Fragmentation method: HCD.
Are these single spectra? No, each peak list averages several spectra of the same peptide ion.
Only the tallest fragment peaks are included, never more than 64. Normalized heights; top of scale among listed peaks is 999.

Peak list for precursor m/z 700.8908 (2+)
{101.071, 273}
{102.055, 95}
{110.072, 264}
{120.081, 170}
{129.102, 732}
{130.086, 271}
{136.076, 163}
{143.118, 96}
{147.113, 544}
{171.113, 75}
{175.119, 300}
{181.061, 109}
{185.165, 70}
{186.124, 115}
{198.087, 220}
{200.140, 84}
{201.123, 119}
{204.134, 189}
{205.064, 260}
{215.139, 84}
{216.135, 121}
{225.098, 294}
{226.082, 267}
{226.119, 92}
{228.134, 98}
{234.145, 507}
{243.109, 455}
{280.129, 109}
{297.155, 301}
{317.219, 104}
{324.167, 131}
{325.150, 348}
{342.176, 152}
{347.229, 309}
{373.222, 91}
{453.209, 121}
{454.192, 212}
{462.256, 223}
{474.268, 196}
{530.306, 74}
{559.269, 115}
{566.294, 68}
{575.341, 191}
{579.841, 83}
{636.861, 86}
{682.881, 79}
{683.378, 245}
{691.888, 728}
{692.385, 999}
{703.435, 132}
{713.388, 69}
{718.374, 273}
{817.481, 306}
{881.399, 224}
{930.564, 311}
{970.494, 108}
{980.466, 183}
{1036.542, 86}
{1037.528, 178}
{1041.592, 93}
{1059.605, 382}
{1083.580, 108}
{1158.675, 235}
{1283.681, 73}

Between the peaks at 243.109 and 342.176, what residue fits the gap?
The residue matching the gap of 99.067 is valine (V), residue mass 99.068.

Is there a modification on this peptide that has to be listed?
None to report.

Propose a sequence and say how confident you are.
QNVELNKLDLSK
Confidence: very high, 99%
Other possibilities: -

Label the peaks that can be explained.
692.385,precursor-NH3++
129.102,y1-H2O
691.888,precursor-H2O++
147.113,y1
234.145,y2
243.109,b2
1059.605,y9
325.150,b3-NH3
930.564,y8
347.229,y3
817.481,y7
225.098,b2-H2O
101.071,a1
130.086,y1-NH3
226.082,b2-NH3
1158.675,y10
462.256,y4
454.192,b4-NH3
575.341,y5
1037.528,b9-NH3
342.176,b3
703.435,y6
324.167,b3-H2O
216.135,y2-H2O
453.209,b4-H2O
201.123,int(LS)
228.134,int(LN)
102.055,Imm-E
1041.592,y9-H2O
1036.542,b9-H2O
636.861,y11++
200.140,int(LN-CO)
579.841,y10++
530.306,y9++
566.294,b5-H2O

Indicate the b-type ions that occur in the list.
b2 and b3.

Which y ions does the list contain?
y1, y2, y3, y4, y5, y6, y7, y8, y9, y10 and y11.

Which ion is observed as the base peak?
That's precursor-NH3++ at m/z 692.385, in other words the whole peptide after loss of ammonia.

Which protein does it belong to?
Ribosomal RNA large subunit methyltransferase I (rlmI, P75876), residues 261 to 272.